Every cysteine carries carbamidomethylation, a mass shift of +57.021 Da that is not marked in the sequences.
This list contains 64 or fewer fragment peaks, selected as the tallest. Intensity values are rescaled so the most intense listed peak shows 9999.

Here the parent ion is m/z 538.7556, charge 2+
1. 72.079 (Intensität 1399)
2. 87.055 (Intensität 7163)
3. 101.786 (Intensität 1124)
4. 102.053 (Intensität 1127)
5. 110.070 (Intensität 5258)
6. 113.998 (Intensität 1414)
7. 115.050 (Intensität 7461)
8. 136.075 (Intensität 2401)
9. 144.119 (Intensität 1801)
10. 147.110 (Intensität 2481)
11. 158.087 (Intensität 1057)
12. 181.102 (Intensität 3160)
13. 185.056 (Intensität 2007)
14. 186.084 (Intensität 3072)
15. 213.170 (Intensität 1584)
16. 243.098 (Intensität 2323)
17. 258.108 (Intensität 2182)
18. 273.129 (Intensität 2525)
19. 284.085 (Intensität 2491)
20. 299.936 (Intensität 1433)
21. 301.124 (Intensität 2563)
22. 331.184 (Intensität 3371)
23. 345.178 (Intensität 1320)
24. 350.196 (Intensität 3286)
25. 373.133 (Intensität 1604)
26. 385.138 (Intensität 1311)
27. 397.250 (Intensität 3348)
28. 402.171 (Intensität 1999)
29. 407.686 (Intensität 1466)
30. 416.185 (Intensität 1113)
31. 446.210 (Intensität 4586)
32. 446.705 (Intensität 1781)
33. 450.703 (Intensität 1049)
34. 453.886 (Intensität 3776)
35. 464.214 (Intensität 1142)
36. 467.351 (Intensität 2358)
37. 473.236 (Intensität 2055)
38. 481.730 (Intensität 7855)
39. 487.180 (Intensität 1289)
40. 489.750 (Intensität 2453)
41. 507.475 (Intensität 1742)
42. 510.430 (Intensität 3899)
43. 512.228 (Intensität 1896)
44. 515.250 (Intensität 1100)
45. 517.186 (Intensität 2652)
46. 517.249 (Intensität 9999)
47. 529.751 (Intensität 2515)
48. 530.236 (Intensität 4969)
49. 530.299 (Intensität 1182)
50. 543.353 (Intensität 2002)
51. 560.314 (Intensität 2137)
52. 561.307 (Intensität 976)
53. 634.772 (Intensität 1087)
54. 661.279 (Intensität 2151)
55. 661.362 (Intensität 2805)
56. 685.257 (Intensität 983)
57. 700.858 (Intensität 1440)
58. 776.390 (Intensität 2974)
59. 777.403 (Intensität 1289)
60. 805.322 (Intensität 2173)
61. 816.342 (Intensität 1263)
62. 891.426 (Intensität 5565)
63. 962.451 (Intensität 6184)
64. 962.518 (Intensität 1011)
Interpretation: [Carbamyl]-AADDTYHLK - 0.75
Precursor neutral mass: 1075.497 Da
Fragment matches:
481.730 y8²⁺
115.050 b1
87.055 a1
962.451 y8
891.426 y7
110.070 H immonium
530.236 precursor-NH3²⁺
446.210 y7²⁺
331.184 y5²⁺
397.250 y3
186.084 b2
776.390 y6
661.362 y5
517.186 b5
529.751 precursor-H2O²⁺
147.110 y1
136.075 Y immonium
560.314 y4
402.171 internal TYH

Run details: The material is from Haloferax mediterranei ATCC 33500. Conditions of this sample: strain: R-4 (ATCC 33500); material: membrane fraction (detergent micelles); genotype: wild type; treatment: anaerobic with 50 mM nitrate (denitrifying); time: 6 days anaerobic incubation; medium: 20% salt water with 0.5% yeast extract; extract: Triton X-100 solubilised membrane proteins; method: reversed-phase peptide LC, positive ESI QTOF, Auto MS/MS. Protease for the digest: trypsin. Fragmentation technique: CID.